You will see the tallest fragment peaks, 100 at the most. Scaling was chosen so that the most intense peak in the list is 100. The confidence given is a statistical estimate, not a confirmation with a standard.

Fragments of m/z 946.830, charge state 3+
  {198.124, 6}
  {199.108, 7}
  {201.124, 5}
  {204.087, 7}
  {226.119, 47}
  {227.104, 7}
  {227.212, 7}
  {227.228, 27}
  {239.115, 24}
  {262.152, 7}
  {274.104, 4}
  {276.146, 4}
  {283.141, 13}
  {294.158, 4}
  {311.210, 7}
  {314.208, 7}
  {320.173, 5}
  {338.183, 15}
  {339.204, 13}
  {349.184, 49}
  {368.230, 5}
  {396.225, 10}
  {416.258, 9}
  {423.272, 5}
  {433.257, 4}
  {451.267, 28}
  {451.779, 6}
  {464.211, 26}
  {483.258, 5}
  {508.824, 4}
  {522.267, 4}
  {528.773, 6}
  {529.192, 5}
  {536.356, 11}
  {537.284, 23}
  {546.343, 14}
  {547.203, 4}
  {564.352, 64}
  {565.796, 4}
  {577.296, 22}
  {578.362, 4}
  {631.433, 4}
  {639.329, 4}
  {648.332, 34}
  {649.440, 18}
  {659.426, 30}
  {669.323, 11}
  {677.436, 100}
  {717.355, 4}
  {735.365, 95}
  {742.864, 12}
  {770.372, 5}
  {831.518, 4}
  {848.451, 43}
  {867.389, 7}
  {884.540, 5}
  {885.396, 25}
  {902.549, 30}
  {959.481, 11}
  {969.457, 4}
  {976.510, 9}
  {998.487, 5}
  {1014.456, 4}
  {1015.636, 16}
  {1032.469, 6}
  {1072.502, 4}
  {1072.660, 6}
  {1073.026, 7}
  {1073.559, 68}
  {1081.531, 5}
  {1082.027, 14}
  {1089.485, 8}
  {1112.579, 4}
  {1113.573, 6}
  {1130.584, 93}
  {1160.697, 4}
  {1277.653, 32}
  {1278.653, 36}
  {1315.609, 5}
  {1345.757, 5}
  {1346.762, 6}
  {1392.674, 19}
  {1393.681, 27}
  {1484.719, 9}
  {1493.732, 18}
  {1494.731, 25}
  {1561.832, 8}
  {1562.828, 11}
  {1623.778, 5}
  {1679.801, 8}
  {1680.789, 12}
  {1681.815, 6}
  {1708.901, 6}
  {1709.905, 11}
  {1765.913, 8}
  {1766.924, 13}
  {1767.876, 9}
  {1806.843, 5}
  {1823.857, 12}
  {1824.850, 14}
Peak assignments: {"b6": 677.436, "y7": 735.365, "y11": 1130.584, "y10": 1073.559, "b5": 564.352, "y3": 349.184, "internal PQ": 226.119, "y8": 848.451, "y12 isotope": 1278.653, "y6": 648.332, "y12": 1277.653, "b9": 902.549, "b6-H2O": 659.426, "b4": 451.267, "y13 isotope": 1393.681, "y4": 464.211, "y14 isotope": 1494.731, "b2": 239.115, "y10^2+": 537.284, "y5": 577.296, "y13": 1392.674, "y14": 1493.732, "a6": 649.440, "b10": 1015.636, "b3": 338.183, "b5-H2O": 546.343, "y18 isotope": 1824.850, "internal PQL": 339.204, "internal GPQ": 283.141, "b18 isotope": 1766.924, "y18": 1823.857, "b17 isotope": 1709.905, "b16 isotope": 1562.828, "a5": 536.356, "y9-NH3": 959.481, "internal GPQL": 396.225, "b8^2+": 416.258, "y9": 976.510, "b18": 1765.913, "b16": 1561.832, "y16": 1679.801, "y2": 262.152, "internal TVL": 314.208, "internal PQ-CO": 198.124, "b14 isotope": 1346.762, "b9^2+": 451.779, "b17": 1708.901, "b11": 1072.660, "y10-NH3^2+": 528.773, "y11-H2O isotope": 1113.573, "b3-H2O": 320.173, "internal PGALGS": 483.258, "b9-H2O": 884.540, "a4": 423.272, "b14": 1345.757, "y22^2+": 1081.531, "internal TV": 201.124, "b4-H2O": 433.257, "y12^2+": 639.329, "internal SGE": 274.104, "y7-H2O": 717.355, "y11^2+": 565.796, "y11-H2O": 1112.579, "b8": 831.518}
Peptide matches: {"HTVLLLPGALGSGETDFGPQLSALDSSR": "very high, 99%"}
Mods: none; Formula: C124H200N34O42; Calculated monoisotopic mass: 2837.4559 Da; Matched intensity: 83%; Backbone bonds with an ion: 23 of 27; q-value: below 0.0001; Protein match: Biphenyl hydrolase like (bphl, A0A0G2KLD8); Position in protein: 46-73; Organism: Danio rerio; Stretches of unproven order: H1-T2, P7-G8, G13-E14, S27-R28

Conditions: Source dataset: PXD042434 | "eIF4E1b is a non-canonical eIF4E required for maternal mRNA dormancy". In terms of species, the sample is from Danio rerio. Protease used: trypsin. Tandem mass spectra were obtained by HCD.